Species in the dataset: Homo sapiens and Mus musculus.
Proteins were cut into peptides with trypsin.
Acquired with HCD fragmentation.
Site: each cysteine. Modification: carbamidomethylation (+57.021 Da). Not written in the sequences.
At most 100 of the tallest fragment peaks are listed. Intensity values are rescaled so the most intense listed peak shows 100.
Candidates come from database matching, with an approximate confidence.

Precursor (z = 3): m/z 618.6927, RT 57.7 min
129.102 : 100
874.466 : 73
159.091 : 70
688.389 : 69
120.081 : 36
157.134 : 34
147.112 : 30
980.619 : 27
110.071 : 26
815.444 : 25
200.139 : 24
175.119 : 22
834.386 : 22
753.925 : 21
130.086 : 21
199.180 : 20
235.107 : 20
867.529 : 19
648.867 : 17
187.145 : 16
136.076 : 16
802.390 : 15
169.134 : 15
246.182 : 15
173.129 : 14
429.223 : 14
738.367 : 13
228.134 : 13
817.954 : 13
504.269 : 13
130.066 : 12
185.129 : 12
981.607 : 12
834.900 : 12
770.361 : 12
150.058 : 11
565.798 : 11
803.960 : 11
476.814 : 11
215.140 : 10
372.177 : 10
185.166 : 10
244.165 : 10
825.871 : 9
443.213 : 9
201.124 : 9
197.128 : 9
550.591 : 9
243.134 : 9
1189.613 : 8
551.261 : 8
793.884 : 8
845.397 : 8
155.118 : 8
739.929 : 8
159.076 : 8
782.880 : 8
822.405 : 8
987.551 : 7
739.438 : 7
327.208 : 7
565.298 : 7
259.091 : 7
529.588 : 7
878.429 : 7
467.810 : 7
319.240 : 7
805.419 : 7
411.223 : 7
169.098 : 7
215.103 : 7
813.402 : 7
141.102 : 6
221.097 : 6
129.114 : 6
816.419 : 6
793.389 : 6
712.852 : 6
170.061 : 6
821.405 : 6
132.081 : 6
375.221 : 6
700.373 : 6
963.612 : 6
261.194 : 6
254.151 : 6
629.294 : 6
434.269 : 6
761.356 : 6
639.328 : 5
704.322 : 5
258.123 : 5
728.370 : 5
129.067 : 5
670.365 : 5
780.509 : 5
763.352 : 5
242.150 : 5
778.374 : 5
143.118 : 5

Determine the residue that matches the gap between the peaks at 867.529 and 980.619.
With a residue mass of 113.084, leucine or isoleucine (L/I) matches the gap of 113.090.

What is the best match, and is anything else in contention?
KIKPVVDSLWALEEVK
Chance of being right: 99%

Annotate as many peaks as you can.
y1-18 129.10 | y1-17 130.09 | y1 147.11 | imm. W 159.09 | y2 246.18 | int LEE 372.18 | y3 375.22 | int PVVD 411.22 | y7-17^2+ 429.22 | b8^2+ 434.27 | int ALEE 443.21 | y4 504.27 | y6 688.39 | b7 780.51 | b8 867.53 | y7 874.47 | b9 980.62 | y8 987.55 | y10 1189.61

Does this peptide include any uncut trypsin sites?
The peptide has 1, after K1.

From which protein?
Synaptic vesicle membrane protein VAT-1 homolog-like (VAT1L, Q9HCJ6, Homo sapiens), residues 346 to 361 (not unique: other genes encoding it, 2).

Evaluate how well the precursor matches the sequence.
Using the theoretical m/z of 618.6960, one obtains an error of -5.4 ppm.